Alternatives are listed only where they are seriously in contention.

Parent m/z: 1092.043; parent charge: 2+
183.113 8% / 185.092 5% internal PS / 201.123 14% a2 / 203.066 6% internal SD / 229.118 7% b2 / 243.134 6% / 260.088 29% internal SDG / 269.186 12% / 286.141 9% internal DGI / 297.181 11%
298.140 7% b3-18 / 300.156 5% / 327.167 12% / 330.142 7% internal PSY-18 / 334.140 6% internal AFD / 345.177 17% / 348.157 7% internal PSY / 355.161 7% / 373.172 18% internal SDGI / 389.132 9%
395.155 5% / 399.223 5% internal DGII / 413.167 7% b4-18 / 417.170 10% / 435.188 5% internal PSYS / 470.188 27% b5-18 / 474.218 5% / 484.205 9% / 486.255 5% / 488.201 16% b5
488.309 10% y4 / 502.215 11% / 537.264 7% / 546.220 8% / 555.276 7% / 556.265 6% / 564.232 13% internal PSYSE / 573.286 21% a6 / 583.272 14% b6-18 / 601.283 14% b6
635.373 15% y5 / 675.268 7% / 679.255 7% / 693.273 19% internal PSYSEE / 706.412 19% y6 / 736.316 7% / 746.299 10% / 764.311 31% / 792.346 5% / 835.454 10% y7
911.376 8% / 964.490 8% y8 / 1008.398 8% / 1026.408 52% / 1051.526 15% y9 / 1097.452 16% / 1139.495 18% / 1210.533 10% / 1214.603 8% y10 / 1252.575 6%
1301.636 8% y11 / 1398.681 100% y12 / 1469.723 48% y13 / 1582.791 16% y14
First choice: EVSDGIIAPSYSEEAFDILK
Est. probability: 99%
Modifications: none
Molecular formula: C98H151N21O35
Explained intensity: 60%
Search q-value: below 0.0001
Protein match: Bifunctional purine biosynthesis protein ATIC (g.16730, A0A1B6FSD3)
Position in protein: 336-355
Neutral mass: 2182.071 Da
Residues the ladder does not order: E1-V2, S3-G5, D17-K20

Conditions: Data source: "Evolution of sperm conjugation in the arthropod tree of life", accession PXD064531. Recorded for this sample: organism: Cuerna striata; material: spermatostyles (pooled from several males); extract: SDS-PAGE gel slice, in-gel tryptic digest; fraction: gel slice 3. Enzyme: trypsin. Instrument used: Orbitrap Fusion Lumos.